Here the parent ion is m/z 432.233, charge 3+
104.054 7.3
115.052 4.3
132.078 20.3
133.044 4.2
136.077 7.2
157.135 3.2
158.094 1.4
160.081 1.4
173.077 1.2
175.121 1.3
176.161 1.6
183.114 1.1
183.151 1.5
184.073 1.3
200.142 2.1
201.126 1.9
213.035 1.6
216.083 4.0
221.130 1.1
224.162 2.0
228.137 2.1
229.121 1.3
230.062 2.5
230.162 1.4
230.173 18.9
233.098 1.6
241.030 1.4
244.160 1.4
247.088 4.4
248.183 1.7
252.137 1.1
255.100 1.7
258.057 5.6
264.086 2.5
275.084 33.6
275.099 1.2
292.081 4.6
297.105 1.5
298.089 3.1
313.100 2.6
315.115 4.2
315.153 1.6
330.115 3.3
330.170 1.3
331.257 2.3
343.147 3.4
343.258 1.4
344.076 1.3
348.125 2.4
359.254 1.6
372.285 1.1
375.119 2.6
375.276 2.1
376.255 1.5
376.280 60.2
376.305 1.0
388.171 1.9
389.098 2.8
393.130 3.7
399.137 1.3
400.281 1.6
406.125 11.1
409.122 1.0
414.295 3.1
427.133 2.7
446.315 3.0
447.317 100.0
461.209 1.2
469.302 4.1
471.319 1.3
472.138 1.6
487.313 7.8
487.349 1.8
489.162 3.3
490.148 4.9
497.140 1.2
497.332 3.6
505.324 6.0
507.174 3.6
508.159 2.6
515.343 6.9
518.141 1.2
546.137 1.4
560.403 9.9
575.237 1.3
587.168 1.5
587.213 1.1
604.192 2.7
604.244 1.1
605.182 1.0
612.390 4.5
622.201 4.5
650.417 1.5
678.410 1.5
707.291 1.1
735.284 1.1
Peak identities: 376.280 -> y1 +K(tmt), 447.317 -> y2 +A, 224.162 -> y2++, 560.403 -> y3 +L, 275.084 -> b2 +NC(cam), 406.125 -> b3 +M, 507.174 -> b4 +T, 622.201 -> b5 +D, 735.284 -> b6 +L, 359.254 -> y1-NH3, 258.057 -> b2-NH3, 389.098 -> b3-NH3, 489.162 -> b4-H2O, 490.148 -> b4-NH3, 604.192 -> b5-H2O, 247.088 -> a2, 707.291 -> a6, 201.126 -> internal-DL-CO, 229.121 -> internal-DL, 233.098 -> internal-MT, 264.086 -> internal-C(cam)M-CO, 292.081 -> internal-C(cam)M, 330.115 -> internal-MTD-H2O, 330.170 -> internal-TDL, 348.125 -> internal-MTD, 375.119 -> internal-C(cam)MT-H2O, 393.130 -> internal-C(cam)MT, 461.209 -> internal-MTDL, 508.159 -> internal-C(cam)MTD, 104.054 -> imm. M, 133.044 -> imm. C(cam), 230.173 -> intact tag
Likeliest peptide: NC(cam)MTDLLAK(tmt)
Assignment confidence: 99%
Alternative assignments: none close
Calculated monoisotopic mass: 1293.6624 Da
Matched intensity: 66%
Bond coverage: 7 of 8
Order taken from the database: N1-C2

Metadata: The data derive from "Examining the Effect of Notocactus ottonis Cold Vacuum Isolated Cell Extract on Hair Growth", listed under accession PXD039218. Recorded for this sample: organism: Mus musculus; material: skin; treatment: vehicle (propylene glycol, ethanol, water); time: 1 week; fraction: 4. Proteolysis: trypsin. Instrument: Q Exactive (fragmentation by HCD).